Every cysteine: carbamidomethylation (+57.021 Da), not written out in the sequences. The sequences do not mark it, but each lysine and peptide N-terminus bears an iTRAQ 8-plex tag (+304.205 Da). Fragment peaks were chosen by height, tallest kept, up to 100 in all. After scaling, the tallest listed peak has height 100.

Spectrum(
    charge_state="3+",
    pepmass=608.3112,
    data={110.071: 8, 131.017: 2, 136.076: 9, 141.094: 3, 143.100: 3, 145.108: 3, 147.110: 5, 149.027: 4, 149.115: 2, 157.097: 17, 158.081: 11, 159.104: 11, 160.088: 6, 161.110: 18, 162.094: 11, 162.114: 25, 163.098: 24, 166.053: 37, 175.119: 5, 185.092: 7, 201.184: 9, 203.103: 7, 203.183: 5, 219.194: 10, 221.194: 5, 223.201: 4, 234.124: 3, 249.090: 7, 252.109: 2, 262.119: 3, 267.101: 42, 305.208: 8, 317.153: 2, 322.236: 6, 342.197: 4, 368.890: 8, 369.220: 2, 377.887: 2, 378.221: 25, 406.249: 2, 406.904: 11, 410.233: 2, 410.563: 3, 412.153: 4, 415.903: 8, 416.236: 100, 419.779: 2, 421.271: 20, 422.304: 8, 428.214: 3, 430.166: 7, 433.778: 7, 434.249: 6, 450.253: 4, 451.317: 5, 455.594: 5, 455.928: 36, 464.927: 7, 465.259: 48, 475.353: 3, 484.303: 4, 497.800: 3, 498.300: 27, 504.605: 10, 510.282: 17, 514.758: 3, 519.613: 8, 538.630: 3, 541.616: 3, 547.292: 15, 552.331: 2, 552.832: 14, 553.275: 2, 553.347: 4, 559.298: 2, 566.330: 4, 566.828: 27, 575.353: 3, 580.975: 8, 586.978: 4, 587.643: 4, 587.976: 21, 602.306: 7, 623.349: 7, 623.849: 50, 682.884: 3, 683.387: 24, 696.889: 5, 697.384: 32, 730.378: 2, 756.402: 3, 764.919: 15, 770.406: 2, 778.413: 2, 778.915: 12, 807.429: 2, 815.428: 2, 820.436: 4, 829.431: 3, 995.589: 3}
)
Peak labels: 166.05 y1 +M[Oxidation]; 267.10 y2 +T; 430.17 y3 +Y; 434.25 b1 +E; 433.78 b2²⁺ +K; 995.59 b3 +E; 498.30 b3²⁺; 566.83 b4²⁺ +H; 623.85 b5²⁺ +N; 697.38 b6²⁺ +F; 778.92 b7²⁺ +Y; 829.43 b8²⁺ +T; 203.10 y2-CH4SO; 249.09 y2-H2O; 412.15 y3-H2O; 770.41 b7-NH3²⁺; 820.44 b8-H2O²⁺; 586.98 precursor-CH4SO³⁺; 602.31 precursor-H2O³⁺; 110.07 imm. H; 136.08 imm. Y; 305.21 whole tag
Likeliest peptide: EKEHNFYTM[Oxidation] (secure)
Chemical formula: C67[13C]14H123N19[15N]2O24S; Monoisotopic mass: 1821.9181 Da; Precursor error: -3.5 ppm; Cleavages seen: 8 of 8; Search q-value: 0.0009; Taxon: Phaeodactylum tricornutum; Precursor neutral mass: 1821.912 Da; Order taken from the database: none

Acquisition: The sample is from Phaeodactylum tricornutum. Conditions of this sample: material: cells. The digestion used trypsin. The instrument used was LTQ Orbitrap Velos.